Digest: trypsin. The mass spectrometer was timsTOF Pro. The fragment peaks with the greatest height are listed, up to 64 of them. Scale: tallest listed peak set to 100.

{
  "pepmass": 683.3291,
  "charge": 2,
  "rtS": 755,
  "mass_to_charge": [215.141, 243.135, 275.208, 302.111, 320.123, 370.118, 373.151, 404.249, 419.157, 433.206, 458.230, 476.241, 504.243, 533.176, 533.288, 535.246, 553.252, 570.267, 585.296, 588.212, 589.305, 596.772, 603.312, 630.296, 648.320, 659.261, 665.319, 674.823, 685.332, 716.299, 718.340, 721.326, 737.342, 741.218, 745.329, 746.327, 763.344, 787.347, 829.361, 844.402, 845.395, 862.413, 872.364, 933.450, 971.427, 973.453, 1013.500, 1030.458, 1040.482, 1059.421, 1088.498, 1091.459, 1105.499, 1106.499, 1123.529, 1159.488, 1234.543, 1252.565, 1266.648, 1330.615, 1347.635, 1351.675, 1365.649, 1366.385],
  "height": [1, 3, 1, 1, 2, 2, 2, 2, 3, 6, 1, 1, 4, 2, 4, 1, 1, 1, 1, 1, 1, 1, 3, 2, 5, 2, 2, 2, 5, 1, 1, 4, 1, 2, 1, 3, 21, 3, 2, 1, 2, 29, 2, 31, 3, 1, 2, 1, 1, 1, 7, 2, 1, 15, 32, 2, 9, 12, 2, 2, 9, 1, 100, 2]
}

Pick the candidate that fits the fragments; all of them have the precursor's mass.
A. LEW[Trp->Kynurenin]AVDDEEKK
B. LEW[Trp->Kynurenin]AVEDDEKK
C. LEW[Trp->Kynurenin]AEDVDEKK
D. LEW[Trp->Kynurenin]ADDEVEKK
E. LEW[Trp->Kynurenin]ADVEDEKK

Candidate A, LEW[Trp->Kynurenin]AVDDEEKK.

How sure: 90%
Ion assignments:
275.208 y(2) +KK
404.249 y(3) +E
533.288 y(4) +E
648.320 y(5) +D
763.344 y(6) +D
862.413 y(7) +V
933.450 y(8) +A
1123.529 y(9) +W[Trp->Kynurenin]
1252.565 y(10) +E
243.135 b(2) +LE
433.206 b(3) +W[Trp->Kynurenin]
504.243 b(4) +A
603.312 b(5) +V
718.340 b(6) +D
1091.459 b(9) +DEE
745.329 y(6)-H2O
746.327 y(6)-NH3
844.402 y(7)-H2O
845.395 y(7)-NH3
458.230 y(8)-H2O^2
1106.499 y(9)-NH3
1234.543 y(10)-H2O
585.296 b(5)-H2O
215.141 a(2)
674.823 parent-NH3^2
1365.649 parent
302.111 internal EW[Trp->Kynurenin]-H2O
320.123 internal EW[Trp->Kynurenin]